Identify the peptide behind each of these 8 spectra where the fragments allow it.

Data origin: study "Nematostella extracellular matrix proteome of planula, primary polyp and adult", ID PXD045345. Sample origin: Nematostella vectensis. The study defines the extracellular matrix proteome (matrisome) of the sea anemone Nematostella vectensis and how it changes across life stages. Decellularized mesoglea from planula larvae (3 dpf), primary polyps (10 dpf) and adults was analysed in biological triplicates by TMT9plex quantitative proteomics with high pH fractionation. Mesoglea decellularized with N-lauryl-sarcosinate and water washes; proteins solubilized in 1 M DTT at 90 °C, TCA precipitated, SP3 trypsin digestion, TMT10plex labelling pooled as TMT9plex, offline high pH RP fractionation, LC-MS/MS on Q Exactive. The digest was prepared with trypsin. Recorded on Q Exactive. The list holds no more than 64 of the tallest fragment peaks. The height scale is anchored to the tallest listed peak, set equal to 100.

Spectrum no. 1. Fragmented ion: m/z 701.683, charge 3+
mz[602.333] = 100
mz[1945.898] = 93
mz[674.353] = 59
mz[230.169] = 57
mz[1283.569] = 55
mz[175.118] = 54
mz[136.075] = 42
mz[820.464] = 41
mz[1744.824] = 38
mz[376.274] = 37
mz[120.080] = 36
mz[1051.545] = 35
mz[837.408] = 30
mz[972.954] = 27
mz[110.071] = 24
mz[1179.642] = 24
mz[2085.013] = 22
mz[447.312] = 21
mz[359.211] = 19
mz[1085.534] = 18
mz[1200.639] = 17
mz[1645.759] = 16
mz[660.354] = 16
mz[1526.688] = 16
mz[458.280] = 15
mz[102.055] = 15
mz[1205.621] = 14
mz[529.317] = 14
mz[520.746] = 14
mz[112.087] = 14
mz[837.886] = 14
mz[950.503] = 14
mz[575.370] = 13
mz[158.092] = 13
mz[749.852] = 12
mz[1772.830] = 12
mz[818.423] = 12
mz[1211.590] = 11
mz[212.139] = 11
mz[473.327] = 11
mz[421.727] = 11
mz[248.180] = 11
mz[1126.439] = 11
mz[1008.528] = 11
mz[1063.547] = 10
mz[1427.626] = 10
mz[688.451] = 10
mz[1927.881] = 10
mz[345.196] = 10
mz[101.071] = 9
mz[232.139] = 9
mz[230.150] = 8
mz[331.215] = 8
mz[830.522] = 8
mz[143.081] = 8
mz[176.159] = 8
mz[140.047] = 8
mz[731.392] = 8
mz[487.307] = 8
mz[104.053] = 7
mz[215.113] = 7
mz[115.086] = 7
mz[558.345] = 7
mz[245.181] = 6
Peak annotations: [(175.118, "y1 +R"), (232.139, "y2 +G"), (820.464, "y8"), (1063.547, "y11 +GAD"), (1645.759, "y17"), (1744.824, "y18 +V"), (359.211, "b1 +(tmt)-E"), (458.280, "b2 +V"), (529.317, "b3 +A"), (660.354, "b4 +M"), (731.392, "b5 +A"), (818.423, "b6 +S"), (1283.569, "b11"), (1427.626, "b13 +GS"), (1526.688, "b14 +V"), (1772.830, "b16 +FV"), (158.092, "y1-NH3"), (215.113, "y2-NH3"), (102.055, "Imm-E"), (104.053, "Imm-M"), (112.087, "Imm-R-NH3"), (120.080, "Imm-F"), (230.169, "intact tag")]
Putative IDs:
1. (tmt)-EVAMASAEGADGSVFVVGR with a sodium ion in place of a proton (+21.982 Da); the site is not settled (prob. 0.90)

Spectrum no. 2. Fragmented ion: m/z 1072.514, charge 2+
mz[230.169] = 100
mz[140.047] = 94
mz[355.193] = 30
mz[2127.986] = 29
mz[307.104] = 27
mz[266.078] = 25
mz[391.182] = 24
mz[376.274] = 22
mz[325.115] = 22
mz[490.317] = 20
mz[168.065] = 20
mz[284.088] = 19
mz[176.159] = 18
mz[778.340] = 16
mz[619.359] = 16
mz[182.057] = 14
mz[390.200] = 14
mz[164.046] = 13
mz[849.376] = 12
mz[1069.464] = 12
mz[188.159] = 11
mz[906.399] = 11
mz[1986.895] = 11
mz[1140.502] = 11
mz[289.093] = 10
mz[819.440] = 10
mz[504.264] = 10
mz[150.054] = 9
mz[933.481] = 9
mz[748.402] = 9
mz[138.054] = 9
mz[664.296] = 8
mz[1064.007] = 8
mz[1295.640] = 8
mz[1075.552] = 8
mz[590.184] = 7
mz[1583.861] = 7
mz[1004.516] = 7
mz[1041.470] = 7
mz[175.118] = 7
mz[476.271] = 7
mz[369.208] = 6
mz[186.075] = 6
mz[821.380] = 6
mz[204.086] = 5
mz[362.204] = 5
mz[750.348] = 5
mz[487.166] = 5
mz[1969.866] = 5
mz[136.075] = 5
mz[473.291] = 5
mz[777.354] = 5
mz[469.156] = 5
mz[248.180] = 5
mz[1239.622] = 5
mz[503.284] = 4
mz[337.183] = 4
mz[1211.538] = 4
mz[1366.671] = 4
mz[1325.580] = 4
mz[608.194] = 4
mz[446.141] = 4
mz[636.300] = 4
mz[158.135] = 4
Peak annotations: [(376.274, "y1 +K(tmt)"), (490.317, "y2 +N"), (619.359, "y3 +E"), (748.402, "y4 +E"), (819.440, "y5 +A"), (933.481, "y6 +N"), (1004.516, "y7 +A"), (1075.552, "y8 +A"), (1295.640, "y10 +GY"), (1366.671, "y11 +A"), (821.380, "y13^2 +C(cam)N(deam)"), (390.200, "b1 +(tmt)-C(cam)"), (503.284, "b2 +I"), (778.340, "b4 +C(cam)N(deam)"), (849.376, "b5 +A"), (906.399, "b6 +G"), (1069.464, "b7 +Y"), (1140.502, "b8 +A"), (1211.538, "b9 +A"), (1325.580, "b10 +N"), (473.291, "y2-NH3"), (362.204, "a1"), (750.348, "a4"), (1041.470, "a7"), (1064.007, "precursor-NH3^2"), (136.075, "Imm-Y"), (230.169, "intact tag")]
Putative IDs:
1. (tmt)-C(cam)IC(cam)N(deam)AGYAANAEENK(tmt) (prob. 0.85)
Modified residues: a TMT 6/10/11-plex tag on the N-terminus, carbamidomethylation on C1, carbamidomethylation on C3, deamidation on N4 and a TMT 6/10/11-plex tag on K15

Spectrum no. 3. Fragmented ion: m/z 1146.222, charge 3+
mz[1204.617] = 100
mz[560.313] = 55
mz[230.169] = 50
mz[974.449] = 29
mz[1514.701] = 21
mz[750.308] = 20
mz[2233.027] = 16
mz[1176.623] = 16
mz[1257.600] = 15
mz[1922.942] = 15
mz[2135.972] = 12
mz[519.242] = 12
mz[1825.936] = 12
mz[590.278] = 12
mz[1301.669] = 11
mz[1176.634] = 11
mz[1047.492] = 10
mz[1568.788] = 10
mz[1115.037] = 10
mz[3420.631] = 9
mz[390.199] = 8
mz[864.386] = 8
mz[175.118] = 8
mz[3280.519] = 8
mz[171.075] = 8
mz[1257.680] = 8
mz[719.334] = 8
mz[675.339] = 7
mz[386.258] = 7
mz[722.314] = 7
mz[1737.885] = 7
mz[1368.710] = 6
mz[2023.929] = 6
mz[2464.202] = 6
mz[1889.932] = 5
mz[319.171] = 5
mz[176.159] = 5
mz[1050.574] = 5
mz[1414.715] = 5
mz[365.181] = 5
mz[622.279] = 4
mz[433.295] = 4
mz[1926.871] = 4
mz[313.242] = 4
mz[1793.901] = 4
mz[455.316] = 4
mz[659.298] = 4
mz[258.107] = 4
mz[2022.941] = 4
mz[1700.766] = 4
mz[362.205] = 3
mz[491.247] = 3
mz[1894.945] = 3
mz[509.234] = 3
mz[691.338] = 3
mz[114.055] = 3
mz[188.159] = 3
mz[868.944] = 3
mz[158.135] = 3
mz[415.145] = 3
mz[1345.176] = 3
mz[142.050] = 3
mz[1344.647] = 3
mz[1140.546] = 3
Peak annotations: [(175.118, "y1 +R"), (319.171, "y3 +GS"), (560.313, "y6 +GAI"), (675.339, "y7 +D"), (974.449, "y10 +P(ox)GE"), (1257.600, "y13 +P(ox)GL"), (1514.701, "y16 +P(ox)GS"), (1700.766, "y18 +GE"), (2022.941, "y22"), (2135.972, "y23 +P(ox)"), (2233.027, "y24 +P"), (390.199, "b1 +(tmt)-C(cam)"), (519.242, "b2 +E"), (590.278, "b3 +A"), (750.308, "b4 +C(cam)"), (1204.617, "b6 +PK(tmt)"), (1301.669, "b7 +P"), (1414.715, "b8 +P(ox)"), (1568.788, "b10 +PG"), (868.944, "b12^2 +PA"), (1793.901, "b13 +G"), (1922.942, "b14 +E"), (362.205, "a1"), (491.247, "a2"), (722.314, "a4"), (1176.623, "a6"), (1894.945, "a14"), (1140.546, "precursor-NH3^3"), (171.075, "internal P(ox)G"), (258.107, "internal AGE"), (365.181, "internal PP(ox)PG"), (415.145, "internal P(ox)GED"), (455.316, "internal PK(tmt)"), (509.234, "internal PGPAGE"), (230.169, "intact tag"), (2023.929, "y22+i")]
Putative IDs:
1. (tmt)-C(cam)EAC(cam)PK(tmt)PP(ox)PGPAGEP(ox)GSP(ox)GLP(ox)GEDGAIGSR (prob. 0.45)
2. (tmt)-C(cam)EAC(cam)PK(tmt)PPP(ox)GPAGEP(ox)GSP(ox)GLP(ox)GEDGAIGSR (prob. 0.25)

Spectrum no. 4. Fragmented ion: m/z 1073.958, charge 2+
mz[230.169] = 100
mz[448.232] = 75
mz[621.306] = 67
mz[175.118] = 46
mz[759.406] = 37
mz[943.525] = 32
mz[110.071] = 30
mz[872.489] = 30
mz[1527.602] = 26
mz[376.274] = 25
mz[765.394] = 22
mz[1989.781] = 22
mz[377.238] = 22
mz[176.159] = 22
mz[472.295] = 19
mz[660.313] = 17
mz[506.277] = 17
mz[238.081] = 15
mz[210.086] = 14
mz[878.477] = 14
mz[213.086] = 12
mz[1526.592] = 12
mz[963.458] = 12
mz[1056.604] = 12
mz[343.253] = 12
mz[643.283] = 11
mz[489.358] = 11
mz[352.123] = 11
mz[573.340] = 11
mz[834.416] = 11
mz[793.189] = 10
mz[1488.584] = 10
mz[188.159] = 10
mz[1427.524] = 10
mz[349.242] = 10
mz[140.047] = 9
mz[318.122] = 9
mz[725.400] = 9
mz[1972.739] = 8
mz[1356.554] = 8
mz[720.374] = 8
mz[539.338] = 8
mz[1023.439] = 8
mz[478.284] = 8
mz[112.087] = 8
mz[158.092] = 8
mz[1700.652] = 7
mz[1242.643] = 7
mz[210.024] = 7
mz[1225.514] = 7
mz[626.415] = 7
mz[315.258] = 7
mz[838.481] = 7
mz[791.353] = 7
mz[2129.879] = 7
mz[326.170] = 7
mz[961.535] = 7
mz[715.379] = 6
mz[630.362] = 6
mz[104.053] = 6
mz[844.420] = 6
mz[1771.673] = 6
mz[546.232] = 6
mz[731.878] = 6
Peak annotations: no ion series assigned
Putative IDs: none found

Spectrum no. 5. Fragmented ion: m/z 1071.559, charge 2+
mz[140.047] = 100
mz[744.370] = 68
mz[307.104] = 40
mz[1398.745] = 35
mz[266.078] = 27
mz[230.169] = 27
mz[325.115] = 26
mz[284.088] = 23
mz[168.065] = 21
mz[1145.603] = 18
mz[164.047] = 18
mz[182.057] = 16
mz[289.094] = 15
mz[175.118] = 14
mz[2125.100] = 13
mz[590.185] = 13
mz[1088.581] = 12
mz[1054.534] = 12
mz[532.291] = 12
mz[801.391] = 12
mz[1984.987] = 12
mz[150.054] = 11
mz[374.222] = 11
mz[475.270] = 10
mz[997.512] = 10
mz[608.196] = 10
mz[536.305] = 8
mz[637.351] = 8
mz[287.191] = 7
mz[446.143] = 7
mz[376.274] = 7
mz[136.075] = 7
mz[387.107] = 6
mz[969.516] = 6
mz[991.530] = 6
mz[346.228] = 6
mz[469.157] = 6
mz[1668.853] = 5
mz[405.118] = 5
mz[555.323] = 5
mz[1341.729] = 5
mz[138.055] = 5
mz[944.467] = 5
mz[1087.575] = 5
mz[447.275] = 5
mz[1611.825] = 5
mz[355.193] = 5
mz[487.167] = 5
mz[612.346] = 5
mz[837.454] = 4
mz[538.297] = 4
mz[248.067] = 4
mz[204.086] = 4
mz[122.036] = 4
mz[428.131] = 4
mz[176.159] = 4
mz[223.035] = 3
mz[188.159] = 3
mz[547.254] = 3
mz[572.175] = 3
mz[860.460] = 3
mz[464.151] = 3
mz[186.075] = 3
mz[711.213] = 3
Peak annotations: [(175.118, "y1 +R"), (555.323, "y5"), (612.346, "y6 +G"), (837.454, "y8 +PQ"), (991.530, "y10 +PG"), (1088.581, "y11 +P"), (1145.603, "y12 +G"), (1341.729, "y14 +PV"), (1398.745, "y15 +G"), (287.191, "b1 +(tmt)-G"), (374.222, "b2 +S"), (475.270, "b3 +T"), (532.291, "b4 +G"), (744.370, "b6 +PD"), (801.391, "b7 +G"), (997.512, "b9 +PV"), (1054.534, "b10 +G"), (538.297, "y5-NH3"), (346.228, "a2"), (447.275, "a3"), (969.516, "a9"), (230.169, "intact tag")]
Putative IDs:
1. (tmt)-GSTGPDGPVGPPGPQGPP(ox)GLR (prob. 0.65)

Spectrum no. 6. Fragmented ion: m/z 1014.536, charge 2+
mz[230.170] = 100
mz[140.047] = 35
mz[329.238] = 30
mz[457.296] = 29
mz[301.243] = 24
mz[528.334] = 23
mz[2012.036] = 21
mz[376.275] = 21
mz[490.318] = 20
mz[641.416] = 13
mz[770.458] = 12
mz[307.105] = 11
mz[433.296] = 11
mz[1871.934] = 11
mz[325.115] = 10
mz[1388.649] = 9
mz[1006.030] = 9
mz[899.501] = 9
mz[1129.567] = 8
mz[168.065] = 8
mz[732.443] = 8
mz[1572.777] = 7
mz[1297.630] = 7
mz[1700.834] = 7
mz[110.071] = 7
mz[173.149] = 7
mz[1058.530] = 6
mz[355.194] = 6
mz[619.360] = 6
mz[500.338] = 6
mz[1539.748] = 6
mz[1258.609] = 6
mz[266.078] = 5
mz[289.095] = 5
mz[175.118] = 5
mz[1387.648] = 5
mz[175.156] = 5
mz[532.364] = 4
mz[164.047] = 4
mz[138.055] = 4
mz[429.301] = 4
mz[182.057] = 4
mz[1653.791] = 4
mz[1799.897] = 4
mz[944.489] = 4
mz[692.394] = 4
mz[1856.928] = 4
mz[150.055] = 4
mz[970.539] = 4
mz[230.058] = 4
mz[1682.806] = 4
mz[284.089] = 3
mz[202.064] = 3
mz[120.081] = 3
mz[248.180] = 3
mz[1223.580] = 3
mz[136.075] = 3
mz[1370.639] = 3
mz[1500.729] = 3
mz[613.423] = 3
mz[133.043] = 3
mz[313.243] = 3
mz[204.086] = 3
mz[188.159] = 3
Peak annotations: [(376.275, "y1 +K(tmt)"), (490.318, "y2 +N"), (619.360, "y3 +E"), (732.443, "y4 +L"), (944.489, "y6 +N(-nh3)D"), (1058.530, "y7 +N"), (1129.567, "y8 +A"), (1258.609, "y9 +E"), (1387.648, "y10 +E"), (1500.729, "y11 +L"), (329.238, "b1 +(tmt)-V"), (457.296, "b2 +Q"), (528.334, "b3 +A"), (641.416, "b4 +L"), (770.458, "b5 +E"), (899.501, "b6 +E"), (970.539, "b7 +A"), (1682.806, "y13-NH3"), (301.243, "a1"), (429.301, "a2"), (500.338, "a3"), (613.423, "a4"), (1006.030, "precursor-NH3^2"), (230.170, "intact tag")]
Putative IDs:
1. (tmt)-VQALEEANN(-nh3)DLENK(tmt) (prob. 0.60)
2. (tmt)-VQALEEAN(-nh3)NDLENK(tmt) (prob. 0.15)

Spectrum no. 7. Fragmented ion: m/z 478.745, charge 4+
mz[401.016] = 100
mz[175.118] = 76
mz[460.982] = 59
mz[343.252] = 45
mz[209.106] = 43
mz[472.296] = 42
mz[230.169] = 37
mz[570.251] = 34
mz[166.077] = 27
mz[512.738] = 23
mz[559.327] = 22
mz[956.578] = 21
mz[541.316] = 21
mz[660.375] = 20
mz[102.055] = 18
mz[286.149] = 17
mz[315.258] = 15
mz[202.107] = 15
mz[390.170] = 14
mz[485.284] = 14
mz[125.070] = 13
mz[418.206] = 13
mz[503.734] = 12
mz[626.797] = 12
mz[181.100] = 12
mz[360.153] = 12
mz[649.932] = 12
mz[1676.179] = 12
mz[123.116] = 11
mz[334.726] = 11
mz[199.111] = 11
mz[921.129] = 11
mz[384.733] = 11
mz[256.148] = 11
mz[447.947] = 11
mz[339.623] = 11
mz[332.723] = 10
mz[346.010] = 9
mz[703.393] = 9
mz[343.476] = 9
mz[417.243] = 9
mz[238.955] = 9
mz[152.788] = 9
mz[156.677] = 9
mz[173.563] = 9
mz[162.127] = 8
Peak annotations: [(175.118, "y1 +R"), (417.243, "y3 +LE"), (512.738, "y8^2"), (570.251, "y9^2 +D"), (626.797, "y10^2 +L"), (343.252, "b1 +(tmt)-L"), (472.296, "b2 +E"), (559.327, "b3 +S"), (660.375, "b4 +T"), (286.149, "y2-H2O"), (503.734, "y8-H2O^2"), (541.316, "b3-H2O"), (315.258, "a1"), (102.055, "Imm-E"), (230.169, "intact tag")]
Putative IDs:
1. (tmt)-LESTLDEVNLNLER plus a potassium ion in place of a proton (+37.956 Da), site not determined (prob. 0.90)

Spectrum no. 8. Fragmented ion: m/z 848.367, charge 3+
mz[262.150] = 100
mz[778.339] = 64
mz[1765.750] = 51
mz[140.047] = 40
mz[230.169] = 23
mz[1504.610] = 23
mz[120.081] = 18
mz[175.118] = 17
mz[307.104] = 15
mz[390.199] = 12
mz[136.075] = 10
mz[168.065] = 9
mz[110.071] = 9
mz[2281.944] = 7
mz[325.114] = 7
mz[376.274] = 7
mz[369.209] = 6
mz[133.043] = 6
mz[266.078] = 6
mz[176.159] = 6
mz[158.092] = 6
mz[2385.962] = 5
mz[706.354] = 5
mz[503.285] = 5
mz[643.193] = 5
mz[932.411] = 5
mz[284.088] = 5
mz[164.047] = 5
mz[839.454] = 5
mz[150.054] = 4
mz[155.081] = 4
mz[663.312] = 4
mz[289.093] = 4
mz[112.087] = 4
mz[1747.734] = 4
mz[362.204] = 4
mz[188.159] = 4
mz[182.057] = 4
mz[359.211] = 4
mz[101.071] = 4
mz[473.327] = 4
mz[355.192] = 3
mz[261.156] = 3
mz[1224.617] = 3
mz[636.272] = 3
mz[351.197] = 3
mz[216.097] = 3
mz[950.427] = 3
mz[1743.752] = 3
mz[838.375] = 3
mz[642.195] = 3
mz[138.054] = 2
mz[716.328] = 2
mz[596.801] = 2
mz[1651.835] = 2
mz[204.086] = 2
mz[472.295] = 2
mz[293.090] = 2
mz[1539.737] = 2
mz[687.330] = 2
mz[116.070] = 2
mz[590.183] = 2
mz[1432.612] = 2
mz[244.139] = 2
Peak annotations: [(175.118, "y1 +R"), (262.150, "y2 +S"), (636.272, "y5 +C(cam)VD"), (950.427, "y9"), (1743.752, "y16"), (390.199, "b1 +(tmt)-C(cam)"), (503.285, "b2 +L"), (663.312, "b3 +C(cam)"), (2281.944, "b18"), (158.092, "y1-NH3"), (244.139, "y2-H2O"), (932.411, "y9-H2O"), (362.204, "a1"), (216.097, "internal GGT"), (101.071, "Imm-Q"), (112.087, "Imm-R-NH3"), (120.081, "Imm-F"), (133.043, "Imm-C(cam)"), (136.075, "Imm-Y"), (230.169, "intact tag")]
Putative IDs:
1. (tmt)-C(cam)LC(cam)DPGFQSYNGGTVC(cam)VDSR plus a sodium ion in place of a proton (+21.982 Da), site not determined (prob. 0.40)